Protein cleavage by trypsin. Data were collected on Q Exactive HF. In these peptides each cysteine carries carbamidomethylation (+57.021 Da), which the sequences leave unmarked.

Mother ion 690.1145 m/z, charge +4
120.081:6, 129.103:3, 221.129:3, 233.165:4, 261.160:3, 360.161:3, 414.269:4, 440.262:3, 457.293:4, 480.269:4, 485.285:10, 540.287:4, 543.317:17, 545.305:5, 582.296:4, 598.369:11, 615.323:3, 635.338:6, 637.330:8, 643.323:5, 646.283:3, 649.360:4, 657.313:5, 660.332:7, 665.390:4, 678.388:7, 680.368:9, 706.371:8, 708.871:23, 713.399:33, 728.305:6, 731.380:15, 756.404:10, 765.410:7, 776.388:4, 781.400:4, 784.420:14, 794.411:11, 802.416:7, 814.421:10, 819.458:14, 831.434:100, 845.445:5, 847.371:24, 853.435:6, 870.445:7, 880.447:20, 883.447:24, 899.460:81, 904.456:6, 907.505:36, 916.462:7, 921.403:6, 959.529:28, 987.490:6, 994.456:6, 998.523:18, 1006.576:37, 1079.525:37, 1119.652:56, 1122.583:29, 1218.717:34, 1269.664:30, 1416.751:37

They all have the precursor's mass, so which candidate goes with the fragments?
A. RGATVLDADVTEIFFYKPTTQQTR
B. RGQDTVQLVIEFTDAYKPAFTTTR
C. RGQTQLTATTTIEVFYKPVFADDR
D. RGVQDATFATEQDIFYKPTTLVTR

Answer: A
b and y ion matches: 16 for A, 1 for B, 0 for C and 1 for D.

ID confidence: secure
Annotated peaks: 120.08 is imm. F, 233.17 is internal IF-CO, 261.16 is internal IF, 480.27 is y8++, 485.29 is b5+, 598.37 is b6+, 615.32 is y5-H2O+, 635.34 is y10++, 708.87 is y11++, 713.40 is b7+, 756.40 is y12-H2O++, 765.41 is y12++, 814.42 is y7-NH3+, 831.43 is y7+, 880.45 is y14++, 899.46 is b9+, 959.53 is y8+, 987.49 is y16++, 998.52 is b10+, 1122.58 is y9+, 1269.66 is y10+, 1416.75 is y11+